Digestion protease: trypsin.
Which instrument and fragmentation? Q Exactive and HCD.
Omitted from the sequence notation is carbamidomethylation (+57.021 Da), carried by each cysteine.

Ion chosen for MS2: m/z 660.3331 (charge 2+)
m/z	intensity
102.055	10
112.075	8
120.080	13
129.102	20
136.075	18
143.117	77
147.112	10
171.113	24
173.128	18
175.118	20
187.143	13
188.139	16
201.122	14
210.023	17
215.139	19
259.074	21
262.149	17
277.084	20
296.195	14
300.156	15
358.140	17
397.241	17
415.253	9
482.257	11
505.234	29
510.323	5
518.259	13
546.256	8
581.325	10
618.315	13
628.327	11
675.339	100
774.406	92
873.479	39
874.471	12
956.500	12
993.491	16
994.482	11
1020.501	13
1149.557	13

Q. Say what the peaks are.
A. 175.118 is y1 +R, 262.149 is y2 +S, 505.234 is y4 +NE, 618.315 is y5 +I, 675.339 is y6 +G, 774.406 is y7 +V, 873.479 is y8 +V, 1020.501 is y9 +M[Oxidation], 1149.557 is y10 +E, 171.113 is b2 +GI, 300.156 is b3 +E, 546.256 is b5 +M[Oxidation]V, 482.257 is b5-CH4SO, 581.325 is b6-CH4SO, 143.117 is a2, 518.259 is a5, 259.074 is internal-EM[Oxidation]-H2O, 277.084 is internal-EM[Oxidation], 102.055 is imm. E

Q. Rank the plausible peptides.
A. GIEM[Oxidation]VVGINESR
Confidence: near certain, 99%
Close rivals: none close

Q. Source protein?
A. Eukaryotic translation initiation factor 3 subunit E (eif3E, Q54CC5, Dictyostelium discoideum), residues 456 to 467.

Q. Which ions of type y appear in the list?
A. y1, y2, y4, y5, y6, y7, y8, y9 and y10.